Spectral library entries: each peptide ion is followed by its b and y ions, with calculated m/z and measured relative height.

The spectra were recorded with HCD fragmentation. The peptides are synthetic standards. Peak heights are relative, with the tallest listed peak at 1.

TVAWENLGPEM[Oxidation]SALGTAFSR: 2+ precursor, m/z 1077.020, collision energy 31
175.119  0.10 "y1"
201.123  0.21 "b2"
262.151  0.16 "y2"
272.160  0.29 "b3"
409.219  0.19 "y3"
458.240  0.13 "b4"
480.257  0.21 "y4"
581.304  0.09 "y5"
587.282  0.11 "b5"
593.282  0.02 "y11++"
638.326  0.45 "y6"
641.808  0.08 "y12++"
670.319  0.09 "y13++"
701.325  0.09 "b6"
726.861  0.05 "y14++"
751.410  0.25 "y7"
783.883  0.05 "y15++"
814.409  0.23 "b7"
822.447  0.14 "y8"
871.431  0.06 "b8"
909.479  0.21 "y9"
1056.514  0.10 "y10"
1282.610  0.53 "y12"
1339.631  1.00 "y13"
1452.715  0.16 "y14"
1566.758  0.14 "y15"
1695.801  0.02 "y16"

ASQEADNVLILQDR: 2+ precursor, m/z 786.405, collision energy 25
159.076  0.02 "b2"
175.119  0.07 "y1"
287.135  0.08 "b3"
290.146  0.15 "y2"
416.178  0.24 "b4"
418.204  0.37 "y3"
487.215  0.12 "b5"
531.289  1.00 "y4"
602.242  0.08 "b6"
643.341  0.01 "y11++"
644.373  0.49 "y5"
707.370  0.14 "y12++"
716.285  0.05 "b7"
750.886  0.03 "y13++"
757.457  0.85 "y6"
815.353  0.25 "b8"
856.525  0.18 "y7"
928.437  0.14 "b9"
970.568  0.20 "y8"
1041.521  0.14 "b10"
1085.595  0.39 "y9"
1154.605  0.04 "b11"
1156.632  0.37 "y10"
1282.664  0.01 "b12"
1285.675  0.25 "y11"
1397.691  0.01 "b13"
1413.733  0.01 "y12"

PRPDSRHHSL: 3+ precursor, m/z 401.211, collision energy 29
110.071  0.38 "immonium H"
132.102  0.43 "y1"
219.134  0.21 "y2"
254.161  0.14 "b2"
355.191  0.13 "b6++"
356.193  0.05 "y3"
368.696  0.59 "y6++"
423.720  0.28 "b7++"
466.241  1.00 "b4"
474.736  0.05 "y8++"
492.250  0.38 "b8++"
493.252  0.08 "y4"
535.766  0.14 "b9++"
709.374  0.06 "b6"

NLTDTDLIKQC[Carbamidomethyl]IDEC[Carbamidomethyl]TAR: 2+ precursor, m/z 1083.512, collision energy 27
175.119  0.12 "y1"
228.134  0.14 "b2"
246.156  0.06 "y2"
329.182  0.07 "b3"
444.209  0.06 "b4"
507.234  0.14 "y4"
545.257  0.08 "b5"
636.277  0.65 "y5"
660.284  0.31 "b6"
751.304  0.23 "y6"
753.874  0.18 "y12++"
773.368  0.49 "b7"
861.911  0.45 "y14++"
864.388  0.11 "y7"
886.452  0.26 "b8"
919.425  0.24 "y15++"
1024.419  0.47 "y8"
1026.490  0.07 "y17++"
1142.605  0.18 "b10"
1152.477  0.75 "y9"
1280.572  1.00 "y10"
1393.656  0.29 "y11"
1506.740  0.23 "y12"
1530.747  0.24 "b13"
1621.767  0.13 "y13"
1722.815  0.09 "y14"

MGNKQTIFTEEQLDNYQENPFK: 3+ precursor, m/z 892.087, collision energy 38
147.113  0.27 "y1"
189.069  0.07 "b2"
294.181  0.30 "y2"
303.112  0.13 "b3"
391.234  1.00 "y3"
431.207  0.13 "b4"
505.277  0.36 "y4"
511.260  0.05 "b9++"
559.266  0.25 "b5"
634.320  0.26 "y5"
660.313  0.24 "b6"
762.378  0.16 "y6"
773.397  0.29 "b7"
920.466  0.10 "b8"
925.441  0.15 "y7"
1039.484  0.18 "y8"
1154.511  0.23 "y9"
1267.595  0.15 "y10"

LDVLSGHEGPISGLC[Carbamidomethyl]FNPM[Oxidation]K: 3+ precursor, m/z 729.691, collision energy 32
147.113  0.18 "y1"
229.118  0.66 "b2"
294.148  0.12 "y2"
328.187  0.49 "b3"
391.201  1.00 "y3"
406.675  0.13 "y6++"
454.727  0.05 "b9++"
463.217  0.03 "y7++"
503.254  0.13 "b10++"
505.244  0.23 "y4"
631.822  0.07 "b13++"
652.312  0.27 "y5"
722.383  0.08 "b7"
801.874  0.05 "y14++"
812.343  0.47 "y6"
830.385  0.04 "y15++"
841.914  0.12 "b16++"
851.426  0.11 "b8"
873.901  0.22 "y16++"
898.935  0.09 "b17++"
908.447  0.38 "b9"
925.427  0.08 "y7"
930.443  0.20 "y17++"
979.977  0.11 "y18++"
982.448  0.20 "y8"
1005.500  0.33 "b10"
1037.490  0.07 "y19++"
1069.480  0.27 "y9"
1118.584  0.15 "b11"
1262.638  0.19 "b13"
1279.617  0.05 "y11"
1336.639  0.09 "y12"
1375.722  0.08 "b14"

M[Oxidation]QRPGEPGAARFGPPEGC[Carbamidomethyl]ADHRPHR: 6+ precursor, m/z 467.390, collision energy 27
175.119  0.07 "y1"
234.802  0.02 "y5+++"
276.101  0.04 "b2"
296.823  0.03 "y7+++"
350.167  0.05 "y8+++"
351.699  0.70 "y5++"
358.163  0.13 "b6++"
369.174  0.07 "y9+++"
406.690  0.02 "b7++"
409.212  0.10 "y6++"
435.200  0.05 "b8++"
438.884  0.04 "b12+++"
444.731  0.25 "y7++"
457.891  1.00 "b13+++"
490.242  0.05 "b14+++"
524.746  0.18 "y8++"
553.257  0.60 "y9++"
617.778  0.19 "y10++"
620.633  0.03 "y16+++"
663.319  0.11 "y18+++"
666.305  0.15 "y11++"
686.333  0.20 "b13++"
715.319  0.15 "b6"

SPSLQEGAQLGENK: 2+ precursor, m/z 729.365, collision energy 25
147.113  0.08 "y1"
185.092  0.28 "b2"
261.156  0.31 "y2"
272.124  0.29 "b3"
385.208  0.26 "b4"
390.198  0.08 "y3"
447.220  0.54 "y4"
513.267  0.38 "b5"
537.265  0.12 "y10++"
560.304  0.35 "y5"
593.807  0.07 "y11++"
637.323  0.13 "y12++"
642.309  0.37 "b6"
685.849  0.58 "y13++"
688.362  0.20 "y6"
699.331  0.05 "b7"
759.400  0.16 "y7"
770.368  0.12 "b8"
816.421  0.94 "y8"
898.427  0.18 "b9"
945.464  1.00 "y9"
1011.511  0.21 "b10"
1068.532  0.06 "b11"
1073.522  0.89 "y10"
1186.606  0.27 "y11"
1197.575  0.12 "b12"
1273.638  0.37 "y12"
1311.618  0.05 "b13"

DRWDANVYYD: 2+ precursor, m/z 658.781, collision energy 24
134.045  0.03 "y1"
272.135  0.02 "b2"
297.108  0.80 "y2"
379.664  0.04 "b6++"
429.199  0.25 "b7++"
458.215  0.01 "b3"
460.171  0.14 "y3"
510.730  0.13 "b8++"
559.240  0.01 "y4"
573.242  0.03 "b4"
592.262  0.04 "b9++"
644.279  0.05 "b5"
758.322  0.20 "b6"
857.390  0.79 "b7"
1020.453  1.00 "b8"
1183.517  0.02 "b9"

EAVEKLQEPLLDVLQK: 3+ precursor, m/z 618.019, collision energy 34
147.113  0.20 "y1"
201.087  0.23 "b2"
244.166  0.02 "y4++"
275.171  0.25 "y2"
300.155  0.04 "b3"
358.221  0.04 "y6++"
388.255  0.34 "y3"
429.198  0.02 "b4"
463.289  0.32 "y8++"
464.243  0.02 "b8++"
487.324  0.37 "y4"
557.293  0.02 "b5"
602.351  0.62 "y5"
648.382  0.01 "y11++"
670.377  0.08 "b6"
712.430  0.09 "y12++"
715.435  1.00 "y6"
776.951  0.07 "y13++"
798.436  0.06 "b7"
826.485  0.05 "y14++"
828.519  0.35 "y7"
925.572  0.72 "y8"
927.478  0.04 "b8"
1054.614  0.10 "y9"
1137.615  0.02 "b10"
1182.673  0.05 "y10"
1295.757  0.05 "y11"

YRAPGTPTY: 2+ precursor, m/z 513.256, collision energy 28
182.081  0.27 "y1"
283.129  0.08 "y2"
320.172  0.04 "b2"
323.669  0.03 "b6++"
372.195  0.11 "b7++"
380.182  0.39 "y3"
391.209  0.07 "b3"
422.719  0.10 "b8++"
488.262  0.01 "b4"
545.283  0.06 "b5"
635.304  0.03 "y6"
646.331  1.00 "b6"
706.341  0.02 "y7"
743.383  0.01 "b7"
844.431  0.33 "b8"
862.442  0.01 "y8"

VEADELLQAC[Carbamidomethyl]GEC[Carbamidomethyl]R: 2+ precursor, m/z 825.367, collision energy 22
175.119  0.07 "y1"
229.118  0.23 "b2"
300.155  0.10 "b3"
335.150  0.16 "y2"
415.182  0.13 "b4"
464.192  0.04 "y3"
521.214  0.32 "y4"
544.225  0.15 "b5"
618.279  0.01 "y10++"
657.309  0.40 "b6"
675.792  0.02 "y11++"
681.244  0.57 "y5"
711.311  0.17 "y12++"
752.281  0.88 "y6"
770.393  0.32 "b7"
775.832  0.05 "y13++"
880.340  1.00 "y7"
898.452  0.24 "b8"
969.489  0.19 "b9"
993.424  0.83 "y8"
1106.508  0.29 "y9"
1129.519  0.08 "b10"
1235.551  0.12 "y10"
1315.583  0.05 "b12"
1350.578  0.12 "y11"
1421.615  0.19 "y12"
1475.614  0.01 "b13"
1550.657  0.01 "y13"